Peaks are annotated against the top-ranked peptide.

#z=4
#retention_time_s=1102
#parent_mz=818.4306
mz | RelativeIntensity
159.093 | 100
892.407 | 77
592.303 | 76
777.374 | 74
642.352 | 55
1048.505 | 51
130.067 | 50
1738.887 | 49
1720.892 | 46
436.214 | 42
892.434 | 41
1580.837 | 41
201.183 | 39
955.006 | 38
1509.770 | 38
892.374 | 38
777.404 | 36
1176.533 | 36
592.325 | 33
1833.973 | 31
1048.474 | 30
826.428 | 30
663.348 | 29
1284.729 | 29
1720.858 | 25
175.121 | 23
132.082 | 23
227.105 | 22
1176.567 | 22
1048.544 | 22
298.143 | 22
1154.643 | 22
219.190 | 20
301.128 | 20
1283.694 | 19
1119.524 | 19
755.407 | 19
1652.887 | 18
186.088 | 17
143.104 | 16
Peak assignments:
* 175.121 = y1
* 436.214 = y4
* 592.303 = y6
* 663.348 = y7
* 777.374 = y8
* 892.407 = y9
* 1048.505 = y11
* 1119.524 = y12
* 1176.567 = y13
* 1154.643 = b5
* 1283.694 = b6
* 642.352 = b6(2+)
* 755.407 = b8(2+)
* 1580.837 = b9
* 826.428 = b10(2+)
* 1738.887 = b11
* 955.006 = b13(2+)
* 1720.892 = b11-18
* 1833.973 = b12-18
* 186.088 = NA internal
* 301.128 = GWG internal
* 159.093 = imm. W
Rank 1: [+304.2054]-SSNK[+304.2054]EEPEAASLGWGAGVDNAGVSSSR (almost certain, 99%)
Modified residues: an iTRAQ 8-plex tag on the N-terminus and an iTRAQ 8-plex tag on K4
Elemental formula: C123[13C]14H220N40[15N]2O50
Matched intensity: 63%
Backbone bonds with an ion: 16 of 26
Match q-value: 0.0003
Neutral mass: 3269.693 Da

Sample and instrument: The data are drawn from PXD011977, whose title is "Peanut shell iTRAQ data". Biological source: Arachis hypogaea. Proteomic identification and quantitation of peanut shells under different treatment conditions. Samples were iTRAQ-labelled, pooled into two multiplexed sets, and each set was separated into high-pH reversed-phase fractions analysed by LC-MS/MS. Recorded for this sample: run type: fraction series; material: shell; extract: high-pH reversed-phase peptide fraction; itraq channels: mixed treatment conditions. The proteins underwent trypsin digestion. Instrument used: TripleTOF 5600.